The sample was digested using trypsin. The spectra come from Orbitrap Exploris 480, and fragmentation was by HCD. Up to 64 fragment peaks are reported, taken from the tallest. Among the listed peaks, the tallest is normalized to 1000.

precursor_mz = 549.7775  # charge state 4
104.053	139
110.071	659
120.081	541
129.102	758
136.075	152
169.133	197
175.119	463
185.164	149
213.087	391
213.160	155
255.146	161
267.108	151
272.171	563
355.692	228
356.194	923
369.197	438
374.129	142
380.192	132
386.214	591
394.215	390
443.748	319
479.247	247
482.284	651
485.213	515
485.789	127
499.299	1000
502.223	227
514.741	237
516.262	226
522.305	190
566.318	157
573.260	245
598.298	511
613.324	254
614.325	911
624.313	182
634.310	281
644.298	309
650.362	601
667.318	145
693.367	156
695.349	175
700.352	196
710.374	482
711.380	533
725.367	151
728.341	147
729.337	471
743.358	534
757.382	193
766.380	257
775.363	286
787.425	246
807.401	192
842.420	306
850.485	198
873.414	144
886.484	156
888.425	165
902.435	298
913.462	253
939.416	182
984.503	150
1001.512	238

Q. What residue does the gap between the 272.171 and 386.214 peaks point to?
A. Measured gap 114.043 versus residue mass 114.043: a match to asparagine (N).

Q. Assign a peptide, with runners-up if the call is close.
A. {"FAHEIMLAAKSGGGDPDLNPR": "99%"}

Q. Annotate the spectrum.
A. immonium M (104.053) | immonium H (110.071) | immonium F (120.081) | y(1) (175.119) | internal-DP (213.087) | y(2)-17 (255.146) | internal-HE (267.108) | y(2) (272.171) | y(6)^2 (356.194) | internal-HEI (380.192) | y(3) (386.214) | b(4) (485.213) | y(4) (499.299) | b(5) (598.298) | y(5) (614.325) | y(6)-18 (693.367) | y(6) (711.380) | y(15)-18^2 (725.367) | b(6) (729.337) | b(15)^2 (743.358) | b(7) (842.420) | b(8) (913.462) | b(9) (984.503)

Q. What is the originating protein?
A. Probable transcriptional regulatory protein Amuc_0709 (Amuc_0709, B2UQ11), residues 28 to 48.

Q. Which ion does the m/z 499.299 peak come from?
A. The ion y(4) accounts for m/z 499.299: the last 4 residues (LNPR), charge 1+.

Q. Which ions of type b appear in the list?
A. b4, b5, b6, b7, b8, b9 and b15.

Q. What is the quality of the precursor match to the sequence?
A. +0.7 ppm, based on a calculated m/z of 549.7771.